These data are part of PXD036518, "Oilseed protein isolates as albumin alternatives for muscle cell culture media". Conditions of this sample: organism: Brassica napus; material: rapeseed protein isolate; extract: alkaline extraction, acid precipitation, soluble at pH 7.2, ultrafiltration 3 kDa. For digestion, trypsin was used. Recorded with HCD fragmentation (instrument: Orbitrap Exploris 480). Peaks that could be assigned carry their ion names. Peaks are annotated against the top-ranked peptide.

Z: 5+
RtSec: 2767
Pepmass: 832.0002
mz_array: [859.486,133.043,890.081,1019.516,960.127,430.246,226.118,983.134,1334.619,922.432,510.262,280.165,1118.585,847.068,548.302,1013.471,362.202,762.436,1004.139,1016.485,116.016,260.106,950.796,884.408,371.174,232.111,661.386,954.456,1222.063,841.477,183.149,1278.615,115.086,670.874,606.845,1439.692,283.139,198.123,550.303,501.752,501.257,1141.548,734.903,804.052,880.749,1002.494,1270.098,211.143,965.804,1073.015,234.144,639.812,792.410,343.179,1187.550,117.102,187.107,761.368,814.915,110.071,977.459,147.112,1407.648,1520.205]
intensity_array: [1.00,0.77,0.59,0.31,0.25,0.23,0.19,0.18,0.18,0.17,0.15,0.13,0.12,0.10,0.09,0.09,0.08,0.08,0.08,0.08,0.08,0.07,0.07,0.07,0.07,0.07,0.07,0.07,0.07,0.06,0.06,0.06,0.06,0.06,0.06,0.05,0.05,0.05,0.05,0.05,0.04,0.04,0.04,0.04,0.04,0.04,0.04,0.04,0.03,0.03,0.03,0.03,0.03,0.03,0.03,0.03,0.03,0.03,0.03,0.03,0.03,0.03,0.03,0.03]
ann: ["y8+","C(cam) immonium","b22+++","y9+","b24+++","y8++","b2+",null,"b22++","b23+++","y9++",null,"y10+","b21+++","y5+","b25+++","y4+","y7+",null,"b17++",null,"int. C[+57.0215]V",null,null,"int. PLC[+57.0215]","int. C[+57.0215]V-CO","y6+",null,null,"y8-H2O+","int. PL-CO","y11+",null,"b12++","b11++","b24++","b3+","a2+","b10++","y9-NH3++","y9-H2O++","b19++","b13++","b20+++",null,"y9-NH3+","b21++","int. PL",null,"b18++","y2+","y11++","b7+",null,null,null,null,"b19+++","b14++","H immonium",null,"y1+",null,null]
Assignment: PQGPQQRPPLLQQC[+57.0215]C[+57.0215]NELHQEEPLC[+57.0215]VC[+57.0215]PTLK[+58.0055]GASK, probability 0.75
Measured neutral mass: 4154.965 Da